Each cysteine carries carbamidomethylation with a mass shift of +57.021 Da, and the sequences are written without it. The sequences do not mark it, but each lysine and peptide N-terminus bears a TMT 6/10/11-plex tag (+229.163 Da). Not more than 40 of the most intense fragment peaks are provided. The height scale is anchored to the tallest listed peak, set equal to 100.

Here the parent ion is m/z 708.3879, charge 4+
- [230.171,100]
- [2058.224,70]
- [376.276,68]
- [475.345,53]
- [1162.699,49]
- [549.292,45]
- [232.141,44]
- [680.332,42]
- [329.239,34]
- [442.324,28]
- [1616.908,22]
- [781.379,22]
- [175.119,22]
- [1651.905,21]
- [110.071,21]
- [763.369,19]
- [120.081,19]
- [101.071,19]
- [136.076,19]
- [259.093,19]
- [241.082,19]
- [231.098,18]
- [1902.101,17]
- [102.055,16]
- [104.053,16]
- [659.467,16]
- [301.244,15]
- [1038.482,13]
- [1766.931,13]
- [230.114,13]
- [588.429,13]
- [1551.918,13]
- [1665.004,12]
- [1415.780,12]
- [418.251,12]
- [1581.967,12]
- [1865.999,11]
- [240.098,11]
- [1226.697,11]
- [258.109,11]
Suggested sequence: STMMTQEQIQKEYDALVK
Estimated confidence: 0.99
Other contenders: none found
Mods: only the fixed ones | Molecular formula: C115[13C]12H211N26[15N]3O38S2 | Monoisotopic mass: 2829.5225 Da | Precursor error: +0.0 ppm | Matched intensity: 50% | Bond coverage: 11 of 17 | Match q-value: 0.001 | Source protein: Unconventional myosin-VI (MYO6, Q9UM54) | Position in protein: 887-904
Labelled peaks: 101.071 is Imm-Q, 102.055 is Imm-E, 104.053 is Imm-M, 136.076 is Imm-Y, 230.171 is cleaved tag, 376.276 is y1, 418.251 is b2, 475.345 is y2, 549.292 is b3, 588.429 is y3, 659.467 is y4, 680.332 is b4, 763.369 is b5-H2O, 781.379 is b5, 1038.482 is b7, 1415.780 is parent++, 1551.918 is y9, 1665.004 is y10

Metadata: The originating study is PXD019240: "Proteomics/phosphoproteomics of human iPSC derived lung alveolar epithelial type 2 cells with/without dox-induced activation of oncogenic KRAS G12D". Biological source: Homo sapiens. Conditions of this sample: strain: iPSC line with NKX2-1 GFP and SFTPC tdTomato reporters; material: iPSC-derived alveolar epithelial type 2 cells; genotype: doxycycline-inducible KRAS G12D in AAVS1; extract: whole proteome; tmt mix: doxycycline vs vehicle. Protein digestion was performed with trypsin. Measurements were performed with Q Exactive HF-X as the instrument. The peak lists were processed by MaxQuant, which moves fragments of known charge to their 1+ m/z.